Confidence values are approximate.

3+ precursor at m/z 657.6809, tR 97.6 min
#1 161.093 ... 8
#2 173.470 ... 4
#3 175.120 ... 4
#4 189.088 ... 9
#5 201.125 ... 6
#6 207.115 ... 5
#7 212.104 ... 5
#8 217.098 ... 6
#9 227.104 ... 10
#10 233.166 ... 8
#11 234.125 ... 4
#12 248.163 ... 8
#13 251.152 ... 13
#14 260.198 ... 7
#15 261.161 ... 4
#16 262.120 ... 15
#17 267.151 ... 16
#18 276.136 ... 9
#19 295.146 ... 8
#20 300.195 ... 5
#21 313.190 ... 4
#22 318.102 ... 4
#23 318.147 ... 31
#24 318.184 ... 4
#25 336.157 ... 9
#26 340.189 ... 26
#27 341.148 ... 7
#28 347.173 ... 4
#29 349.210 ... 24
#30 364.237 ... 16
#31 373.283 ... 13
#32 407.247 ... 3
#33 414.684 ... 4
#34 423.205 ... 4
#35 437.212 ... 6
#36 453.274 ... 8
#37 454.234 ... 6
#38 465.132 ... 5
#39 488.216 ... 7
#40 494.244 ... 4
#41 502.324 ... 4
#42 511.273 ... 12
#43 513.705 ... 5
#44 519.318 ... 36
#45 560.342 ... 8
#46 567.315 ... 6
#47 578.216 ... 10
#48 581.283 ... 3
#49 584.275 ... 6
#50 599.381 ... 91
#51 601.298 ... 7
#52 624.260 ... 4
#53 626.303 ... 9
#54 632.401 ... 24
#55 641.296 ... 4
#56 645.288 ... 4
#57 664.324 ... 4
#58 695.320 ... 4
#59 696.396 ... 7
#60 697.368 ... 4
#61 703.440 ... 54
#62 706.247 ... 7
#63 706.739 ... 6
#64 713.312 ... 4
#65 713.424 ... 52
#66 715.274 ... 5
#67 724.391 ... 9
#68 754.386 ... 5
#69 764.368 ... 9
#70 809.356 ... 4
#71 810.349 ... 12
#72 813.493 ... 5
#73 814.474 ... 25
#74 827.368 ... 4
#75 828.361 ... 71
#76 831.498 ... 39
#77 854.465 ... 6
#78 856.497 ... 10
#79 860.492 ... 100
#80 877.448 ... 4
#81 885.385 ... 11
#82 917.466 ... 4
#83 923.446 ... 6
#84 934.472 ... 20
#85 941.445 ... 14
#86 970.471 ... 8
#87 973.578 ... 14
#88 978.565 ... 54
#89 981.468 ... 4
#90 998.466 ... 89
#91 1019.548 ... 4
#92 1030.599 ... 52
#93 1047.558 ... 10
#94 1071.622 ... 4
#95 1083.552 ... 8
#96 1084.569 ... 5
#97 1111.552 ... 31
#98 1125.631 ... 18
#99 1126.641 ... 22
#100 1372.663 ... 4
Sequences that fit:
- IHLM(ox)N(deam)SDIGLFNPELLK (confidence 0.99)
Chemical formula: C89H143N21O27S; Bond coverage: 13 of 16; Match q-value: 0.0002; From protein: BPI fold containing family B member 1 (BPIFB1, A0A4X1T1S8); Order not fixed by the main ion series: I1-H2, S6-D7, L16-K17
Identified fragments: [(212.104, "internal NP"), (227.104, "internal PE"), (233.166, "internal LF-CO"), (234.125, "internal FN-CO"), (251.152, "b2"), (260.198, "y2"), (261.161, "internal LF"), (262.120, "internal FN"), (300.195, "y5^2"), (318.184, "internal GLF"), (340.189, "internal PEL"), (341.148, "internal NPE"), (364.237, "b3"), (373.283, "y3"), (414.684, "b7^2"), (453.274, "internal PELL"), (454.234, "internal NPEL"), (465.132, "internal M(ox)N(deam)SD"), (488.216, "internal FNPE"), (502.324, "y4"), (511.273, "b4"), (599.381, "y5"), (626.303, "b5"), (695.320, "b6-H2O"), (696.396, "y6-NH3"), (713.424, "y6"), (810.349, "b7-H2O"), (828.361, "b7"), (860.492, "y7"), (877.448, "b8-CH4SO"), (934.472, "b9-CH4SO"), (941.445, "b8"), (970.471, "a9"), (973.578, "y8"), (998.466, "b9"), (1030.599, "y9"), (1047.558, "b10-CH4SO"), (1083.552, "a10"), (1111.552, "b10"), (1372.663, "b12")]

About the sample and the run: Organism: Sus scrofa. Experimental condition: material: vocal fold; treatment: decellularized. Cleavage enzyme: trypsin. Measurements were performed with Orbitrap Fusion as the instrument.